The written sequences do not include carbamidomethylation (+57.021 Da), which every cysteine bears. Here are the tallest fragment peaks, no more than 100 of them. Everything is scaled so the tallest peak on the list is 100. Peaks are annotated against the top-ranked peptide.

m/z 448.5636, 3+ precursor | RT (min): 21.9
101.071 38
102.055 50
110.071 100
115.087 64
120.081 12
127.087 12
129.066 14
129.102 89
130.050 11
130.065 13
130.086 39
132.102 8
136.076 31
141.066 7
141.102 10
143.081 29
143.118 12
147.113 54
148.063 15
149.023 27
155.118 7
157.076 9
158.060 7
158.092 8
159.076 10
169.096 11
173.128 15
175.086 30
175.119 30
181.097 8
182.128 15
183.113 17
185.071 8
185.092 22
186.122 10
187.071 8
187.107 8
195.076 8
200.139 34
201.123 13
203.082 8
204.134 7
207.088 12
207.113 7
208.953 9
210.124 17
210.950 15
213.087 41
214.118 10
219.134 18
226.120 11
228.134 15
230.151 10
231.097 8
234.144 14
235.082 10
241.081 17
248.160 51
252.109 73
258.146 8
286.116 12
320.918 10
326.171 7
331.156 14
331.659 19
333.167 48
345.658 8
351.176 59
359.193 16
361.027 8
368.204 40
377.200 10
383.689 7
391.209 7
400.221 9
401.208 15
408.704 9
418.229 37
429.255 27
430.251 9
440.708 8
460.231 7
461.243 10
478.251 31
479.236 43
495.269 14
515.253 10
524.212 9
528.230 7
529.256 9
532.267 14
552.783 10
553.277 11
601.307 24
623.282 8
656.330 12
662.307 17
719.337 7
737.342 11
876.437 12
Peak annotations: 147.11 [y1]; 234.14 [y2]; 418.23 [y4]; 876.44 [y8]; 495.27 [y9^2+]; 552.78 [y10^2+]; 601.31 [y11^2+]; 143.08 [b2]; 129.10 [y1-H2O]; 130.09 [y1-NH3]; 400.22 [y4-H2O]; 401.21 [y4-NH3]; 529.26 [y5-NH3]; 115.09 [a2]; 101.07 [Q immonium]
Top hit: AAPDLSDKQPSSK [0.99]
Monoisotopic mass: 1342.6729 Da
Precursor error: -2.9 ppm
Share of listed intensity explained: 24%
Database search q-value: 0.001
From protein: Uncharacterized protein (D9Q98_008305, A0A9D4TGG3)
Organism: Chlorella vulgaris
Neutral mass: 1342.669 Da
Residues whose order the peaks leave open: S6-Q9, P10-S11

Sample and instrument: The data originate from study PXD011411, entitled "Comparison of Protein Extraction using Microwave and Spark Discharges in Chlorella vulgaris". The specimen is from Chlorella vulgaris. Pellets bead-homogenised in TRIS/NaCl/TCEP buffer with CHAPS rinse; acetone precipitation, TCEP reduction, iodoacetamide alkylation, trypsin digestion, C18 stage-tip desalting; nano-LC reversed-phase C18 245 min gradient on Q Exactive, DDA Top10 HCD, label-free. Recorded for this sample: material: whole cells; treatment: spark discharge; extract: pellet; time: directly processed. Protease: trypsin. Instrument: Q Exactive, HCD.